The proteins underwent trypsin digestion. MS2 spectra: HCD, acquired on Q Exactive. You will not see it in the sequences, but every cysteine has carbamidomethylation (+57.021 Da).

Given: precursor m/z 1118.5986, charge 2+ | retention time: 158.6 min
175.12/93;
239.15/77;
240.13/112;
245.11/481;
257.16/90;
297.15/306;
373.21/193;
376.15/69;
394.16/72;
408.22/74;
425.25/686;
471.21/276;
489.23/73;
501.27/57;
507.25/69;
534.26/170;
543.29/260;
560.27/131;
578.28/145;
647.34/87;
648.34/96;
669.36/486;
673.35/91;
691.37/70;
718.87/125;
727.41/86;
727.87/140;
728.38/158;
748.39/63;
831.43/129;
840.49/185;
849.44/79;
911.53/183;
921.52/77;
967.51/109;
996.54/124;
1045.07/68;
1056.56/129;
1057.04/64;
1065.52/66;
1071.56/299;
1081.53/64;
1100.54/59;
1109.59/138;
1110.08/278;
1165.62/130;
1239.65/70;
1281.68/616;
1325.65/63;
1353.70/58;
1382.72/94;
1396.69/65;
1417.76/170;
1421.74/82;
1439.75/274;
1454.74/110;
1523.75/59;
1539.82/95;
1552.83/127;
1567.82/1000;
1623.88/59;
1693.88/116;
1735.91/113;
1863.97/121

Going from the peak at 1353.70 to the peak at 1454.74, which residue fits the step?
Observed 101.04, residue mass 101.05, matched to threonine (T).

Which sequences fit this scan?
RTGLDALIACPANTLPAQKPE (fairly confident, 90%)

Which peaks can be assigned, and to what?
245.11 = y2, 373.21 = y3, 501.27 = y4, 669.36 = y6, 1165.62 = y11, 1325.65 = y12, 1396.69 = y13, 1693.88 = y16, 543.29 = b5, 727.41 = b7, 840.49 = b8, 911.53 = b9, 1071.56 = b10, 1239.65 = b12, 1353.70 = b13, 1454.74 = b14, 727.87 = b14++, 1567.82 = b15, 1735.91 = b17, 1863.97 = b18, 996.54 = b19++, 1045.07 = b20++, 718.87 = b14-H2O++, 1539.82 = a15, 1109.59 = parent-H2O++, 1110.08 = parent-NH3++, 257.16 = int. QK, 297.15 = int. PAQ, 425.25 = int. PAQK, 728.38 = b14++ isotope

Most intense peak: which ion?
Peak m/z 1567.82 -> b15: the first 15 residues (RTGLDALIACPANTL), charge 1+.